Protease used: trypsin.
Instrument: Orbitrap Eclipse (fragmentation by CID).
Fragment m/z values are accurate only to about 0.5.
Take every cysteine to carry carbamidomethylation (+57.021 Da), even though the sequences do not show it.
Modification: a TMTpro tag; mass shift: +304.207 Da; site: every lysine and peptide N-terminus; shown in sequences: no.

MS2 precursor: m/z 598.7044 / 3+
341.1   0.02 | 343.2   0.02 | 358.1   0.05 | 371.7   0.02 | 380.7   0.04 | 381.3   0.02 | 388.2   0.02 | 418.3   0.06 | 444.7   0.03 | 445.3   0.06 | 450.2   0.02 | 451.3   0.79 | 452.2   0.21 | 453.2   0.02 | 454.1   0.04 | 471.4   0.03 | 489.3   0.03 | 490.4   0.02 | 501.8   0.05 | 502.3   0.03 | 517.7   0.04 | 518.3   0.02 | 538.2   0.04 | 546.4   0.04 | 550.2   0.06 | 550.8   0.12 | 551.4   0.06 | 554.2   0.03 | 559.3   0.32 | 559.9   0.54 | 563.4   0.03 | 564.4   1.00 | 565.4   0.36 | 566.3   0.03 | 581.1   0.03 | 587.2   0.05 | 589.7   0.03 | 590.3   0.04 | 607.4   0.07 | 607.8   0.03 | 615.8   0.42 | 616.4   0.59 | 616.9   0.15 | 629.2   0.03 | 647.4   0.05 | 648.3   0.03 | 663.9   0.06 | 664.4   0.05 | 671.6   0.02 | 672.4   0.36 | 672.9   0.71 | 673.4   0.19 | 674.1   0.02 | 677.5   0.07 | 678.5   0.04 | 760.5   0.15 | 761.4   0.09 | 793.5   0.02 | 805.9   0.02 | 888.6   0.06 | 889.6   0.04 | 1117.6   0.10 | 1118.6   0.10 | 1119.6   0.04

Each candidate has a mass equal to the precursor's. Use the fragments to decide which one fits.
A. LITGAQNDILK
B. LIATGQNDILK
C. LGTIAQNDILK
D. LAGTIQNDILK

Candidate D. Matched b and y ions by option: 9 for A, 10 for B, 9 for C and 12 for D.

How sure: 0.99
Assignments: 451.3 is y1 +K | 564.4 is y2 +L | 677.5 is y3 +I | 418.3 is b1 +L | 489.3 is b2 +A | 647.4 is b4 +GT | 760.5 is b5 +I | 380.7 is b5^2 | 888.6 is b6 +Q | 501.8 is b7^2 +N | 1117.6 is b8 +D | 559.3 is b8^2 | 615.8 is b9^2 +I | 672.9 is b10^2 +L | 471.4 is b2-H2O | 550.8 is b8-H2O^2 or b8-NH3^2 | 452.2 is y1 isotope | 565.4 is y2 isotope | 648.3 is b4 isotope | 761.4 is b5 isotope